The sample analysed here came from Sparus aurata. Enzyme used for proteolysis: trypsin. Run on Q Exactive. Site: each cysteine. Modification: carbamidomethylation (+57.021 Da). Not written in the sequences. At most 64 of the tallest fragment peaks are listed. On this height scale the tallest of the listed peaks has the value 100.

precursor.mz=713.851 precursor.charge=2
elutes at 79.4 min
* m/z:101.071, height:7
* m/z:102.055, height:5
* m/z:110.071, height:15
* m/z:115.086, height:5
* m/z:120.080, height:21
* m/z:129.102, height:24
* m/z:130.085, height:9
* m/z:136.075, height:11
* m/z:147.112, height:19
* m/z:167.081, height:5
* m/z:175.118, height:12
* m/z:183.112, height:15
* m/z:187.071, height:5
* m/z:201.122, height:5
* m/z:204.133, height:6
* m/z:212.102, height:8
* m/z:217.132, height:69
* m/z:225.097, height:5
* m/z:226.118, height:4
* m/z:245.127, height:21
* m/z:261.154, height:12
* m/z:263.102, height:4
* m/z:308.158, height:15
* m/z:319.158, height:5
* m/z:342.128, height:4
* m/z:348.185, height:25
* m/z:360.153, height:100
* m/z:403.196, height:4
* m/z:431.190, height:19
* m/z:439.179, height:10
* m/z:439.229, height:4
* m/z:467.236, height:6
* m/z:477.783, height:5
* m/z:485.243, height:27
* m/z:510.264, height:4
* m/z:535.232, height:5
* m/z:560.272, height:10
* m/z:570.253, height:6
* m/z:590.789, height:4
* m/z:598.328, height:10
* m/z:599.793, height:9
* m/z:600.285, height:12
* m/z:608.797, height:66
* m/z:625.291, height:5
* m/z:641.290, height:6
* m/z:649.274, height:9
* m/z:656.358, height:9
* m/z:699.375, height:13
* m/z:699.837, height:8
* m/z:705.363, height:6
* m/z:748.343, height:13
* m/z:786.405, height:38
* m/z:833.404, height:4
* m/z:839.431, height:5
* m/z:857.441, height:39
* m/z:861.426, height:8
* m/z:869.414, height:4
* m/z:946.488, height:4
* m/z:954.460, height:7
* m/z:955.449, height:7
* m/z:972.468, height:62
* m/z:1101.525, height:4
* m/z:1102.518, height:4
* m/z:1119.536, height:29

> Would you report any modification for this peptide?
Yes, it carries cyclisation to pyroglutamate on the N-terminus.

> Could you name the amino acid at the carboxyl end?
Lysine [K].

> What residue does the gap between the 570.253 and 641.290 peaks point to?
Measured gap 71.037 versus residue mass 71.037: a match to alanine (A).

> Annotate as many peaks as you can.
y1 = 147.112 | y2 = 261.154 | y3 = 348.185 | y4 = 485.243 | y5 = 598.328 | y6 = 699.375 | y7 = 786.405 | y8 = 857.441 | y9 = 972.468 | y10 = 1119.536 | y10++ = 560.272 | y11++ = 608.797 | b3 = 308.158 | b5 = 570.253 | b6 = 641.290 | y1-H2O = 129.102 | y1-NH3 = 130.085 | y4-H2O = 467.236 | y8-H2O = 839.431 | y9-H2O = 954.460 | y9-NH3 = 955.449 | y10-H2O = 1101.525 | y10-NH3 = 1102.518 | y11-H2O++ = 599.793 | y11-NH3++ = 600.285 | a2 = 183.112 | int. DA = 187.071 | int. PF-CO = 217.132 | int. HS = 225.097 | int. PF = 245.127 | int. FD = 263.102 | int. PFD = 360.153 | int. PFDA = 431.190 | int. STLH = 439.229 | Imm-Q = 101.071 | Imm-H = 110.071 | Imm-F = 120.080

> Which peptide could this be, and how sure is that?
(-17.03)-QVPFDASTLHSNK
Confidence: secure, 99%
Other possibilities: none found
Likely interfering peptide: IDDPNPSPPEDVIVNSEDGK, 3+, precursor 713.00. Ions: y2 = 204.133 | y3 = 319.158 | y5 = 535.232 | y6 = 649.274 | y7 = 748.343 | y8 = 861.426